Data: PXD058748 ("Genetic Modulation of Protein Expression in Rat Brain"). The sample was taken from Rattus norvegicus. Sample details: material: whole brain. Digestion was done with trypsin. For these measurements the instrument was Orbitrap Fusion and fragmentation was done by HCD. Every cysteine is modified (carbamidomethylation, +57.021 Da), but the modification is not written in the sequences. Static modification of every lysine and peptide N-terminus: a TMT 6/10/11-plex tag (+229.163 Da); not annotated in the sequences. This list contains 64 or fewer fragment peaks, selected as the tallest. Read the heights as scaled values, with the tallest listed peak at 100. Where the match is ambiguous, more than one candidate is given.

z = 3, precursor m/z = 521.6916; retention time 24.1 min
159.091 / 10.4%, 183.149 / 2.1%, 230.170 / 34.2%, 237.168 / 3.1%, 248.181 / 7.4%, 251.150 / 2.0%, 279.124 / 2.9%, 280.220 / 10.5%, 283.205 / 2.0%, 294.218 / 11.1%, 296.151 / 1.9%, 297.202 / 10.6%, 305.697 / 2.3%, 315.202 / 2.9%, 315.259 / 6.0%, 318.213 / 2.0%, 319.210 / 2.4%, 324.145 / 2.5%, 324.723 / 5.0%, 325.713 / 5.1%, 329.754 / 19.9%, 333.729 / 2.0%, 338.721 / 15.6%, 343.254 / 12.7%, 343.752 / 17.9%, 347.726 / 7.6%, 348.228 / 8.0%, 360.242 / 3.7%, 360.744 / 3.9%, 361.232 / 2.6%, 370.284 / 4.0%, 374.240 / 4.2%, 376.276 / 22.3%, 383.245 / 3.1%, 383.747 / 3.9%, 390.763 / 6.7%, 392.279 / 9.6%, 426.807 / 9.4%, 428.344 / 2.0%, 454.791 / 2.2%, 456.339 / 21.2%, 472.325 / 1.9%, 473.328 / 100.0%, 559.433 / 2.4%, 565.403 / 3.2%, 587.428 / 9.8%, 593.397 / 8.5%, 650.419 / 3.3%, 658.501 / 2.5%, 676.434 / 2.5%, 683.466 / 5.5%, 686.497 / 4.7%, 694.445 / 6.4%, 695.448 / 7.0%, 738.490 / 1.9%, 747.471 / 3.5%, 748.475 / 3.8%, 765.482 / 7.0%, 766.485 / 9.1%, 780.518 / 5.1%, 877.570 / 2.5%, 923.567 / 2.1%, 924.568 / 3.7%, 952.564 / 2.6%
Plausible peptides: {"KVPPPIPK": "very strong"}
PTMs: only the fixed ones
Molecular formula: C67[13C]12H134N13[15N]3O15
Mass error: +0.1 ppm
Protein match: Disks large-associated protein 3 (Dlgap3, P97838)
Location: 909-916
Measured neutral mass: 1562.053 Da
Order taken from the database: P5-I6
Ion assignments: 376.28 (y1); 473.33 (y2); 237.17 (y2^2+); 683.47 (y4); 780.52 (y5); 390.76 (y5^2+); 877.57 (y6); 587.43 (b1); 294.22 (b1^2+); 686.50 (b2); 343.75 (b2^2+); 392.28 (b3^2+); 559.43 (a1); 658.50 (a2); 230.17 (cleaved tag)